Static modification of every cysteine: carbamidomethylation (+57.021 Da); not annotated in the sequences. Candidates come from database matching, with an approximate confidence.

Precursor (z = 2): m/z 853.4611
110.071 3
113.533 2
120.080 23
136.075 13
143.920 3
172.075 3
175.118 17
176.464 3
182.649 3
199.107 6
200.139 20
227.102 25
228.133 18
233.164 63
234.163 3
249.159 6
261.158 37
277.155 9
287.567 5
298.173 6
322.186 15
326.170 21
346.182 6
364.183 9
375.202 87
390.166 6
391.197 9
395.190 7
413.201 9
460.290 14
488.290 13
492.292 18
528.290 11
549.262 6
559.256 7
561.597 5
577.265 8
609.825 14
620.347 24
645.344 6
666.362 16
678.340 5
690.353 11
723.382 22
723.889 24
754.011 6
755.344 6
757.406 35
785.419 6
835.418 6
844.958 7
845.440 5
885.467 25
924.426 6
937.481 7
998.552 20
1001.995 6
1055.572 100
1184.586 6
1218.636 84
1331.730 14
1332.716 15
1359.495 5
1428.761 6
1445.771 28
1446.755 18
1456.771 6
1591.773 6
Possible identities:
1) FINLYGLQHQGIFR [0.99]
Chemical formula: C81H120N22O19 | Theoretical neutral mass: 1704.9100 Da | Explained intensity: 75% | Backbone bonds with an ion: 11 of 13 | Measured neutral mass: 1704.908 Da | Residues whose order the peaks leave open: F1-I2, G11-I12
Peak labels: 110.07 [imm(H)], 120.08 [imm(F)], 136.08 [imm(Y)], 175.12 [y1], 200.14 [int. IN-CO], 228.13 [int. IN], 233.16 [a2], 249.16 [int. LY-CO], 261.16 [b2], 277.16 [int. LY], 322.19 [y2], 375.20 [b3], 391.20 [int. NLY], 460.29 [a4], 488.29 [b4], 492.29 [y4], 528.29 [y9++], 609.83 [y10++], 620.35 [y5], 666.36 [y11++], 690.35 [b6-H2O], 723.38 [y12++], 723.89 [y12++ M+1], 757.41 [y6], 844.96 [precursor-NH3++], 885.47 [y7], 998.55 [y8], 1055.57 [y9], 1218.64 [y10], 1331.73 [y11], 1445.77 [y12]

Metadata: Note that fragmentation was by HCD. Origin: chemical peptide synthesis.